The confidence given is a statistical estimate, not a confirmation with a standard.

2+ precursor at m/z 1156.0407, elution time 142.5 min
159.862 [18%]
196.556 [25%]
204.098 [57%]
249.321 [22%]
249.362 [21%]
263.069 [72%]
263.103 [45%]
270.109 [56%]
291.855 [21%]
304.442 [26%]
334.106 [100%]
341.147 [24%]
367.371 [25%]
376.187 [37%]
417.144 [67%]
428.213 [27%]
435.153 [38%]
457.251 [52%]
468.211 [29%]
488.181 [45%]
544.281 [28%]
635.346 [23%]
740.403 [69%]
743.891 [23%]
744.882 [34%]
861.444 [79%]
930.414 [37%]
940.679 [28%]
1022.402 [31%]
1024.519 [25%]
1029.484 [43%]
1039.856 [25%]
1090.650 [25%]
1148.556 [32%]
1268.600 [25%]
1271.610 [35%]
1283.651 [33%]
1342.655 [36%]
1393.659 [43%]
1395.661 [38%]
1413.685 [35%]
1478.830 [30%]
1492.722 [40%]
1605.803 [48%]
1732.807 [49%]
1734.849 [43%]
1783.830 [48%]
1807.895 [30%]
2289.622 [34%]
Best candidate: M[Oxidation]DATAAELVEERDTALDFLGQ (prob. 90%)
Elemental formula: C97H155N25O38S
Monoisotopic mass: 2310.0686 Da
Precursor mass error: -0.7 ppm
Cleavages seen: 9 of 20
Precursor neutral mass: 2310.067 Da
Order taken from the database: M1-D2, E10-L16, D17-L19, G20-Q21
What each peak is: 204.098 -> y2; 1393.659 -> y12; 1492.722 -> y13; 1605.803 -> y14; 1734.849 -> y15; 263.069 -> b2; 334.106 -> b3; 435.153 -> b4; 1732.807 -> b16; 270.109 -> b3-CH4SO; 417.144 -> b4-H2O; 488.181 -> b5-H2O; 1783.830 -> b17-CH4SO; 376.187 -> internal LDF

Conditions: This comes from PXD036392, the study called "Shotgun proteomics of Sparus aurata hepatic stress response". Sample source (organism): Sparus aurata. Sample conditions: material: liver; trial: net handling; time: 45 days. The protease here was trypsin. Acquisition instrument: Q Exactive.